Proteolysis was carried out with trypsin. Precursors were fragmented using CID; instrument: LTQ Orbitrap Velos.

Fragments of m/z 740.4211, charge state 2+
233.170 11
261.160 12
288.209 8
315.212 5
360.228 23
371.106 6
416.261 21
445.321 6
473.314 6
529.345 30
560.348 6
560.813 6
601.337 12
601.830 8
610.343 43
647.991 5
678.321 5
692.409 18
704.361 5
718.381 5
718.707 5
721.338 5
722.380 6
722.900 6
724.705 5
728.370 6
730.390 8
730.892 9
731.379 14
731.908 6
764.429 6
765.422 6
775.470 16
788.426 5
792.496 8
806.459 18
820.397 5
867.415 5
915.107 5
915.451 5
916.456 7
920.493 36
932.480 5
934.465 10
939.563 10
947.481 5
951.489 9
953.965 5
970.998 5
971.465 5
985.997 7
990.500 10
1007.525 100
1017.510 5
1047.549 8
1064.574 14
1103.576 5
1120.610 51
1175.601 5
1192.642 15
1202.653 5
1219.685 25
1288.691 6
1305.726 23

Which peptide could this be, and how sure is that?
FIVLSNNYLQIR (99%)

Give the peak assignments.
mz,ion
1007.525,y8
1120.610,y9
610.343,y10(2+)
920.493,y7
529.345,y4
1219.685,y10
360.228,b3
1305.726,b11
416.261,y3
806.459,y6
692.409,y5
1192.642,b10
1064.574,b9
261.160,b2
601.337,y10-H2O(2+)
934.465,b8-NH3
990.500,y8-NH3
951.489,b8
1047.549,b9-NH3
601.830,y10-NH3(2+)
731.908,precursor-NH3(2+)
473.314,b4
560.348,b5
560.813,y9(2+)
1288.691,b11-NH3
445.321,a4
1202.653,y10-NH3
1103.576,y9-NH3
1175.601,b10-NH3
788.426,b7